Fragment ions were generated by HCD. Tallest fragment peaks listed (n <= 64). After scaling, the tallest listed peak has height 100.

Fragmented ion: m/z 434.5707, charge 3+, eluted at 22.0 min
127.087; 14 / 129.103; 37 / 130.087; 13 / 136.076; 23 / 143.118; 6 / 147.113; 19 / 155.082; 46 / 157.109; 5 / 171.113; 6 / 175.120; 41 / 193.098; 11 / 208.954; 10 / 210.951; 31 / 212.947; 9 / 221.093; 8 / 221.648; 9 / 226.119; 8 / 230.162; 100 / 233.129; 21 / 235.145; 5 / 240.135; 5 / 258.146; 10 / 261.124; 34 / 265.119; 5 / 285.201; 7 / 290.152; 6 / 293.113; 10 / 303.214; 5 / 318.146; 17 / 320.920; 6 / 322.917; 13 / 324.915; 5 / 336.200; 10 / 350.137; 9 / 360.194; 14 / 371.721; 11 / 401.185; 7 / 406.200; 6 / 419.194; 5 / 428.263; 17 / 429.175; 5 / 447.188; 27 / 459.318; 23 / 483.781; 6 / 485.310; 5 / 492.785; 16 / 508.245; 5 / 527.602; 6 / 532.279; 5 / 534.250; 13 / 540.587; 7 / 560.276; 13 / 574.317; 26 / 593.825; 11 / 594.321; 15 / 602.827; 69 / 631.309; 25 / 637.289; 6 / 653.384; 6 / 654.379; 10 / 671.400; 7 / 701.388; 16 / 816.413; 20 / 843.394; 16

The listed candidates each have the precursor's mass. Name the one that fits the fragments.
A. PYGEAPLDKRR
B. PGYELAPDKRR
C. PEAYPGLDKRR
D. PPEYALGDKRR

B, i.e. PGYELAPDKRR. Number of matched b and y ions: 10 for A, 16 for B, 5 for C and 5 for D.

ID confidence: near certain, 99%
Peak labels:
a2: 127.087
immonium Y: 136.076
b2: 155.082
y1-H2O: 157.109
y1: 175.120
int. GY-CO: 193.098
int. GY: 221.093
y3-NH3(2+): 221.648
y3(2+): 230.162
int. YE-CO: 265.119
a3: 290.152
int. YE: 293.113
b3: 318.146
y5(2+): 336.200
int. GYE: 350.137
y6(2+): 371.721
int. YEL: 406.200
a4: 419.194
y7(2+): 428.263
b4-H2O: 429.175
b4: 447.188
y3: 459.318
y8-H2O(2+): 483.781
y8(2+): 492.785
a5: 532.279
b5: 560.276
y9(2+): 574.317
y10-H2O(2+): 593.825
y10-H2O(2+) 13C: 594.321
y10(2+): 602.827
b6: 631.309
y5-H2O: 653.384
y5: 671.400
b8: 843.394